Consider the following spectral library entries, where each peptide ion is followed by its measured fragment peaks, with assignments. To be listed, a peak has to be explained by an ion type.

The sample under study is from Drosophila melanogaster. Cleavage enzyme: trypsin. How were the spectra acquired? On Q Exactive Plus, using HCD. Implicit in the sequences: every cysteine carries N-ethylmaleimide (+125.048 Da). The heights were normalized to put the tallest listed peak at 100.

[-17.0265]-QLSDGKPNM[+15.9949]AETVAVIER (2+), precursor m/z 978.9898
175.119(19) y1
186.124(23) int GK
225.124(3) b2
260.088(11) int SDG
301.151(7) int DGK
304.162(5) y2
312.156(4) b3
388.184(4) int SDGK
417.245(12) y3
427.182(8) b4
484.204(10) b5
516.314(7) y4
587.351(9) y5
594.289(12) b6-H2O
612.298(6) b6
641.344(5) y12-CH4SO^2
673.341(11) y12^2
733.902(10) y14-CH4SO^2
737.392(4) y13^2
765.901(38) y14^2
787.469(7) y7
916.509(7) y8
946.990(100) parent-CH4SO^2
969.983(12) parent-H2O^2
987.547(9) y9
1281.681(51) y12-CH4SO
1345.680(84) y12
1540.727(3) b15
1782.855(4) b17
Est. probability: 0.99

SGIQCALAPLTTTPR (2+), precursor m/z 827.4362
175.119(6) y1
242.150(9) int IQ
258.145(17) b3
272.172(7) y2
357.123(5) int QC
386.203(8) b4
428.160(5) int QCA
575.314(6) y5
667.287(5) b6-H2O
685.297(10) b6
689.862(10) y12-H2O^2
785.451(100) y7
798.381(6) b7
856.489(60) y8
969.573(38) y9
1040.609(28) y10
1268.667(40) y11
1396.730(5) y12
Est. probability: 0.99

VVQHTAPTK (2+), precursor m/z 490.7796
70.066(10) imm. P
72.082(64) imm. V
84.045(8) imm. Q-NH3
84.081(19) imm. K-NH3
101.071(33) imm. Q
110.072(11) imm. H
129.102(30) y1-H2O
130.086(16) y1-NH3
147.113(29) y1
171.149(100) a2
199.108(5) int PT
199.144(37) b2
228.135(7) int VQ
248.161(5) y2
327.202(15) b3
327.682(7) y6^2
345.213(31) y3
382.706(40) y7-H2O^2
383.198(41) y7-NH3^2
391.711(18) y7^2
416.251(18) y4
441.246(40) y8^2
481.776(15) parent-H2O^2
482.270(10) parent-NH3^2
517.298(22) y5
565.310(6) b5
618.336(9) b6-H2O
636.347(19) b6
654.357(40) y6
764.406(9) y7-H2O
765.390(20) y7-NH3
782.416(36) y7
816.437(5) b8-H2O
881.486(5) y8
Est. probability: 0.99